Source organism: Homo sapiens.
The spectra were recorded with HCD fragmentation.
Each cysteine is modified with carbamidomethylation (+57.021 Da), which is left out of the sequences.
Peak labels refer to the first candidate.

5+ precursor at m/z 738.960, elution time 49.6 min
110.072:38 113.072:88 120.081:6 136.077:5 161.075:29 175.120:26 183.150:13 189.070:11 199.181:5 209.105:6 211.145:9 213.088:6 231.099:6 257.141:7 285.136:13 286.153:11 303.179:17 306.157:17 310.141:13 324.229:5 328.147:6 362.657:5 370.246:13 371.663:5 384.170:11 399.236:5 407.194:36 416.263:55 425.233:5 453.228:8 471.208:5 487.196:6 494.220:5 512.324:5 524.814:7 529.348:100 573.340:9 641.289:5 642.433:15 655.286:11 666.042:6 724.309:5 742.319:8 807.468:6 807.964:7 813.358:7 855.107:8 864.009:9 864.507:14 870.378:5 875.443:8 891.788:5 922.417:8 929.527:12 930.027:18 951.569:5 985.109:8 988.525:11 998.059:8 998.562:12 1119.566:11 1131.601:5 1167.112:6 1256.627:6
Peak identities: 175.120 (y1); 303.179 (y2); 416.263 (y3); 529.348 (y4); 642.433 (y5); 370.246 (y6^2); 951.569 (y8); 524.814 (y9^2); 573.340 (y10^2); 807.468 (y14^2); 864.009 (y15^2); 929.527 (y16^2); 998.059 (y17^2); 286.153 (y2-NH3); 399.236 (y3-NH3); 512.324 (y4-NH3); 183.150 (int PL-CO); 209.105 (int AH); 211.145 (int PL); 213.088 (int PD); 231.099 (int TE); 257.141 (int HF-CO); 285.136 (int HF); 306.157 (int PAH); 310.141 (int PPD); 324.229 (int PLL); 407.194 (int PPPD); 453.228 (int PAHF); 487.196 (int HFSD); 655.286 (int PAHFSD); 110.072 (immonium H); 120.081 (immonium F); 136.077 (immonium Y); 807.964 (y14^2 iso1); 864.507 (y15^2 iso1); 930.027 (y16^2 iso1); 998.562 (y17^2 iso1)
ID: MPAHFSDSAQTEACYHMLSRPQPPPDPLLLQR (highly likely, 90%)
Mods: only the fixed ones
Elemental formula: C161H248N46O48S3
Protein: Fermitin family homolog 3 (FERMT3, Q86UX7)
Location: 181-212
Taxon: Homo sapiens
Observed mass: 3689.764 Da
Residues the ladder does not order: M1-Y15, S19-Q22, P25-D26